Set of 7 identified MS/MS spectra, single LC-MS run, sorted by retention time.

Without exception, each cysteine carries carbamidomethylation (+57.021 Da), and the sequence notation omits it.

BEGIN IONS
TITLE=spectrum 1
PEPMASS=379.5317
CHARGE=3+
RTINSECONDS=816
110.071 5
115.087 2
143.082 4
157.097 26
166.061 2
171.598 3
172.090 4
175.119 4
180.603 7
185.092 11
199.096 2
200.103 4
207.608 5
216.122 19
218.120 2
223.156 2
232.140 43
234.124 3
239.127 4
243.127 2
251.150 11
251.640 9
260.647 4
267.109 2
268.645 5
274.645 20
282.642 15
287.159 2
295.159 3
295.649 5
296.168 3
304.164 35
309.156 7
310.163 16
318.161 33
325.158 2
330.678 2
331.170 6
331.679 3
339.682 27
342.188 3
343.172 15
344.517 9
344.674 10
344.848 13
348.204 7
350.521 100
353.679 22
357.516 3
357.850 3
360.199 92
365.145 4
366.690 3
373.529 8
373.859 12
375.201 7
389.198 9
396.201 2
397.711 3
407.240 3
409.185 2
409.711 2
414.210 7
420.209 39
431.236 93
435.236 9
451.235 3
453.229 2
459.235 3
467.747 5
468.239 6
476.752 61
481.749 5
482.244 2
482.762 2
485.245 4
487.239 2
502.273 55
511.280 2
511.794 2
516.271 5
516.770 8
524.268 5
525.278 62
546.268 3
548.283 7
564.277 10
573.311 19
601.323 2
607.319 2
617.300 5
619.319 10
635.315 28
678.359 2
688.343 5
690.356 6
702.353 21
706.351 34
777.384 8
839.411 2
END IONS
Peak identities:
mz,ion
110.071,immonium H
115.087,int AA-CO
143.082,int AA
157.097,a2+
172.090,y3-NH3++
175.119,y1+
180.603,y3++
185.092,b2+
200.103,int AQ
207.608,y4-NH3++
216.122,y4++
218.120,b4++
223.156,int LH-CO
232.140,y2+
243.127,y5-NH3++
251.150,int LH
251.640,y5++
267.109,int HE
282.642,b5++
287.159,y6++
309.156,b6-H2O++
318.161,b6++
342.188,y3-H2O+
343.172,y3-NH3+
344.674,b7-H2O++
348.204,int PLH
350.521,y10+++
353.679,b7++
360.199,y3+
373.529,p-H2O+++
373.859,p-NH3+++
389.198,b8++
407.240,a4+
409.185,int HEAA
414.210,y4-NH3+
420.209,y8++
431.236,y4+
435.236,b4+
453.229,b9++
467.747,y9-H2O++
468.239,y9-NH3++
476.752,y9++
485.245,y5-NH3+
502.273,y5+
516.271,y10-H2O++
516.770,y10-NH3++
525.278,y10++
546.268,b5-H2O+
548.283,int PLHEA
564.277,b5+
573.311,y6+
607.319,a6+
617.300,b6-H2O+
619.319,int PLHEAA
635.315,b6+
678.359,a7+
688.343,b7-H2O+
702.353,y7+
706.351,b7+
777.384,b8+
839.411,y8+
Putative IDs:
* SPLHEAAAQGR | firm, 99%
Modifications: none; Chemical formula: C47H77N17O16

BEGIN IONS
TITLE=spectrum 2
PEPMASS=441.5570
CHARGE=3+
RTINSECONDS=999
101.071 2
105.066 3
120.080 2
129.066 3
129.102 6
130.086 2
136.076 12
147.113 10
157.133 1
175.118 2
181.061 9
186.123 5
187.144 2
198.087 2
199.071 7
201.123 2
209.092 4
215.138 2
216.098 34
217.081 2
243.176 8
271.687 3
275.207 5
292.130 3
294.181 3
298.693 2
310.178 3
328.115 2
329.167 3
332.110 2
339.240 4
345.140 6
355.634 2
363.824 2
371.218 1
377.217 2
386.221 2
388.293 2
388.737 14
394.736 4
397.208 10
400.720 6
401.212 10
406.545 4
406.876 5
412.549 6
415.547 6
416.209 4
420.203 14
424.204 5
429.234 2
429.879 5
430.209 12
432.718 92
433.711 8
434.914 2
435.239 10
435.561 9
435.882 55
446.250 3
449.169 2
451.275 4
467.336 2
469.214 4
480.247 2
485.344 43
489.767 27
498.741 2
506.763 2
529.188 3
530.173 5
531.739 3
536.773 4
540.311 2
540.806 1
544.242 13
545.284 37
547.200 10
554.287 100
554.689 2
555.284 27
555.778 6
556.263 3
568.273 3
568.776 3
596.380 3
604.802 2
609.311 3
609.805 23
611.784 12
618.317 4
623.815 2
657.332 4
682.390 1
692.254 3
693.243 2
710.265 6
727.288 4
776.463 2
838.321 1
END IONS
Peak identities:
mz,ion
101.071,immonium Q
129.102,y1-H2O+
130.086,y1-NH3+
136.076,immonium Y
147.113,y1+
198.087,b2-H2O+
199.071,b2-NH3+
216.098,b2+
217.081,int ES
243.176,y4++
275.207,y2+
292.130,int YQ
298.693,y5-NH3++
328.115,b3-NH3+
332.110,int ESD
339.240,int PIK
345.140,b3+
388.293,y3+
388.737,y6++
412.549,y10+++
435.882,p-NH3+++
446.250,y7++
467.336,y4-H2O+
485.344,y4+
489.767,y8++
529.188,b5-H2O+
530.173,b5-NH3+
545.284,y9-H2O++
547.200,b5+
554.287,y9++
596.380,y5-NH3+
609.311,y10-H2O++
609.805,y10-NH3++
618.317,y10++
692.254,b6-H2O+
693.243,b6-NH3+
710.265,b6+
776.463,y6+
838.321,b7+
Putative IDs:
* SQESDYQPIKK | firm, 99%
Modifications: none; Chemical formula: C57H91N15O21

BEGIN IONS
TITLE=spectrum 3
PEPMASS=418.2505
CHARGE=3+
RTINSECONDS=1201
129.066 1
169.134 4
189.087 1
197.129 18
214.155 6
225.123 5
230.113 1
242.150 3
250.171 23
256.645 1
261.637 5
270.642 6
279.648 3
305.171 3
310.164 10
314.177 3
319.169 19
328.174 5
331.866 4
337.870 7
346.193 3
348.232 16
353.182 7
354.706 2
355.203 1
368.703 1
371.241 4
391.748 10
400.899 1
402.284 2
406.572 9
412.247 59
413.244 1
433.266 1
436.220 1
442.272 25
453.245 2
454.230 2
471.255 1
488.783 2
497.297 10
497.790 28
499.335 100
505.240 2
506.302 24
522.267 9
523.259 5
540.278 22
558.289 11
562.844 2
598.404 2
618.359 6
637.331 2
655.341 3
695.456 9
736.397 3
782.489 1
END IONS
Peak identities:
mz,ion
169.134,int PV-CO
189.087,int TS
197.129,int PV
214.155,a2+
225.123,b2-NH3+
230.113,int QT
242.150,b2+
250.171,y4++
337.870,y9+++
348.232,y6++
353.182,b3-NH3+
391.748,y7++
402.284,y3+
412.247,p-H2O+++
433.266,y8-H2O++
442.272,y8++
453.245,b4-H2O+
454.230,b4-NH3+
471.255,b4+
497.297,y9-H2O++
497.790,y9-NH3++
499.335,y4+
506.302,y9++
540.278,b5-H2O+
558.289,b5+
562.844,y10++
598.404,y5+
637.331,b6-H2O+
655.341,b6+
695.456,y6+
736.397,b7-H2O+
782.489,y7+
Putative IDs:
* QIQTSPVPVRK | firm, 99%
Modifications: none; Chemical formula: C55H97N17O16

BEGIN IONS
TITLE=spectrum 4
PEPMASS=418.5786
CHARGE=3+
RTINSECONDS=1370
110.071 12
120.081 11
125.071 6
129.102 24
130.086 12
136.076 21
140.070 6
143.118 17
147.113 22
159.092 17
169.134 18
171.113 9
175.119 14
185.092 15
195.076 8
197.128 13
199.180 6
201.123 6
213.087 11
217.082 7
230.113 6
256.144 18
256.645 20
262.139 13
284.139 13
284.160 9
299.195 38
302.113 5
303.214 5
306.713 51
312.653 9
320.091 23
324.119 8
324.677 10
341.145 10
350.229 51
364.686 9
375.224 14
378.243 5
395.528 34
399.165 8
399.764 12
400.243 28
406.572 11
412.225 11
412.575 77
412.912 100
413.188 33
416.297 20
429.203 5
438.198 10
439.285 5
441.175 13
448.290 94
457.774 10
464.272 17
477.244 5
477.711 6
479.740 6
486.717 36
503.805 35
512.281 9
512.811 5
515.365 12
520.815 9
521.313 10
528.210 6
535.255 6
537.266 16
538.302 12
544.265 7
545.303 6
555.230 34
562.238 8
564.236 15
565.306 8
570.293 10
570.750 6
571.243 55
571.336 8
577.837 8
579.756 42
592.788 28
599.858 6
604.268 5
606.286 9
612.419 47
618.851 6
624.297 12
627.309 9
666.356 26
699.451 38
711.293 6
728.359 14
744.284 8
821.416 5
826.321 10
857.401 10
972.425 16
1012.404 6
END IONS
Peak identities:
mz,ion
175.119,y1+
213.087,b2-NH3+
230.113,b2+
284.160,int PVS
299.195,y8+++
303.214,y2+
306.713,y5++
341.145,b3-H2O+
350.229,y6++
399.764,y7++
412.575,p-H2O+++
412.912,p-H2O+++ 13C
416.297,y3+
438.198,b4-H2O+
439.285,y8-H2O++
448.290,y8++
503.805,y9-H2O++
512.811,y9++
515.365,y4+
537.266,b5-H2O+
612.419,y5+
624.297,b6-H2O+
699.451,y6+
Putative IDs:
* QTEPVSPVLKR | firm, 99%
Modifications: none; Chemical formula: C55H96N16O17

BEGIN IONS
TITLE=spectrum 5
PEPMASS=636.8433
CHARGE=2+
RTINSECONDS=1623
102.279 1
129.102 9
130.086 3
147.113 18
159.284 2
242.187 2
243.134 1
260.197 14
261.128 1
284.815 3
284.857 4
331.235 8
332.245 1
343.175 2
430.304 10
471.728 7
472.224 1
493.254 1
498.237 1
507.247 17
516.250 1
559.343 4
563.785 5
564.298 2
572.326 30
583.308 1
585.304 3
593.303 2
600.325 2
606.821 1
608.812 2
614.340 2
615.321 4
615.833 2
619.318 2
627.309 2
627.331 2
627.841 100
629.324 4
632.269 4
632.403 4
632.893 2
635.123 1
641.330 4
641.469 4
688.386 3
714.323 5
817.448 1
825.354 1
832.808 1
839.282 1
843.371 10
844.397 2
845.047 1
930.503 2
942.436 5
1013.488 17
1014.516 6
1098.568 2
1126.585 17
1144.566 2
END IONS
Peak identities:
mz,ion
129.102,y1-H2O+
130.086,y1-NH3+
147.113,y1+
242.187,y2-H2O+
243.134,int LE
260.197,y2+
331.235,y3+
343.175,b3+
430.304,y4+
471.728,b8++
498.237,b9-H2O++
507.247,b9++
559.343,y5+
563.785,b10++
572.326,y10++
585.304,b5+
627.841,p-H2O++
688.386,y6+
843.371,b7+
930.503,y8+
942.436,b8+
1013.488,b9+
1126.585,b10+
Putative IDs:
* EGRLEEEVALK | firm, 99%
Modifications: none; Chemical formula: C54H93N15O20

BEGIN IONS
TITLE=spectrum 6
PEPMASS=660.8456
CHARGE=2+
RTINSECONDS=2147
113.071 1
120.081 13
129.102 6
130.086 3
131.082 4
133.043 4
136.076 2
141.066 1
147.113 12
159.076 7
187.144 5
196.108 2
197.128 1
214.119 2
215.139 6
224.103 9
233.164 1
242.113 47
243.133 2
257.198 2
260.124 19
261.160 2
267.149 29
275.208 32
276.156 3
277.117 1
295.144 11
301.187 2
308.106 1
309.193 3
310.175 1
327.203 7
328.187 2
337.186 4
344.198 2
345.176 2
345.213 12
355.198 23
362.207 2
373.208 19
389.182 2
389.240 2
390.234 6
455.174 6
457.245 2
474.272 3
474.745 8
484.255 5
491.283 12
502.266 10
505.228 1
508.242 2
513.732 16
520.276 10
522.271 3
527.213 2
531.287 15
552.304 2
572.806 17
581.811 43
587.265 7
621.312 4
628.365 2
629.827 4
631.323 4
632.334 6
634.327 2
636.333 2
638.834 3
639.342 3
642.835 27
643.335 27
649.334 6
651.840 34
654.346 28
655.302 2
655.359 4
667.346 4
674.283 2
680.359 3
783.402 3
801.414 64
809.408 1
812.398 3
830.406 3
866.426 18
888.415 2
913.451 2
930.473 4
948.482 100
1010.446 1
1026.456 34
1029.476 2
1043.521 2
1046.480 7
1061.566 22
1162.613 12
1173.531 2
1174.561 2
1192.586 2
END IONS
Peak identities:
mz,ion
120.081,immonium F
129.102,y1-H2O+
130.086,y1-NH3+
131.082,a2+
136.076,immonium Y
141.066,b2-H2O+
147.113,y1+
159.076,b2+
187.144,int TL-CO
197.128,int TL-H2O
215.139,int TL
233.164,int LF-CO
242.113,b3-H2O+
257.198,y2-H2O+
260.124,b3+
261.160,int LF
267.149,int FF-CO
275.208,y2+
295.144,int FF
344.198,int TLF-H2O
345.176,int TDK
345.213,a4+
355.198,b4-H2O+
362.207,int TLF
373.208,b4+
390.234,y3+
474.745,y7++
491.283,y4+
502.266,b5-H2O+
508.242,int YTDK
520.276,b5+
527.213,int FYTD
531.287,y8++
572.806,y9-H2O++
581.811,y9++
632.334,y10++
636.333,y5-H2O+
649.334,b6-H2O+
651.840,p-H2O++
654.346,y5+
667.346,b6+
783.402,y6-H2O+
801.414,y6+
812.398,b7-H2O+
830.406,b7+
913.451,b8-H2O+
930.473,y7-H2O+
948.482,y7+
1046.480,b9+
1061.566,y8+
1162.613,y9+
Putative IDs:
* GTTLFFYTDKK | firm, 99%
Modifications: none; Chemical formula: C63H93N13O18

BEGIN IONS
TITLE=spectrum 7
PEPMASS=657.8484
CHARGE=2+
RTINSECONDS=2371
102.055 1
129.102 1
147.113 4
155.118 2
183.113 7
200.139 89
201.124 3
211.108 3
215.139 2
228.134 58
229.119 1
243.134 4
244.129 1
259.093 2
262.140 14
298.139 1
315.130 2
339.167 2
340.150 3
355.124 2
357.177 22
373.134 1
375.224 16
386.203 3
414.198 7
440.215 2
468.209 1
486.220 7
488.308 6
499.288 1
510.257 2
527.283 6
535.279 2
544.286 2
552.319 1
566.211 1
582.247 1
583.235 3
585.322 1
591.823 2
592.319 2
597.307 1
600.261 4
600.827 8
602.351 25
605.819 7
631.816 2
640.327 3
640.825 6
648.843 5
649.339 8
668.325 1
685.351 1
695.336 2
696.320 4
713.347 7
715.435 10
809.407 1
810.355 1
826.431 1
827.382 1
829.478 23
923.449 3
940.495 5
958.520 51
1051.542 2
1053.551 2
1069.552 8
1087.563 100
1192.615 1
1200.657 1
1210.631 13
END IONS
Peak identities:
mz,ion
102.055,immonium E
129.102,y1-H2O+
147.113,y1+
200.139,a2+
201.124,int LD-CO
211.108,b2-NH3+
215.139,int LE-CO
228.134,b2+
229.119,int LD
243.134,int LE
244.129,y2-H2O+
259.093,int EE
262.140,y2+
339.167,b3-H2O+
340.150,b3-NH3+
355.124,int EEN-H2O
357.177,b3+
373.134,int EEN
375.224,y3+
468.209,b4-H2O+
486.220,b4+
488.308,y4+
535.279,y9-H2O++
544.286,y9++
582.247,b5-H2O+
583.235,b5-NH3+
585.322,y5-NH3+
591.823,y10-H2O++
592.319,y10-NH3++
600.261,b5+
600.827,y10++
602.351,y5+
648.843,p-H2O++
649.339,p-NH3++
685.351,a6+
695.336,b6-H2O+
696.320,b6-NH3+
713.347,b6+
715.435,y6+
810.355,b7-NH3+
827.382,b7+
829.478,y7+
923.449,b8-NH3+
958.520,y8+
1053.551,b9+
1069.552,y9-H2O+
1087.563,y9+
1200.657,y10+
Putative IDs:
* NLEENINILDK | firm, 99%
Modifications: none; Chemical formula: C56H95N15O21

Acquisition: Sample conditions: run type: standard. The fragments were produced by HCD. No biological sample was used; the peptides were synthesised.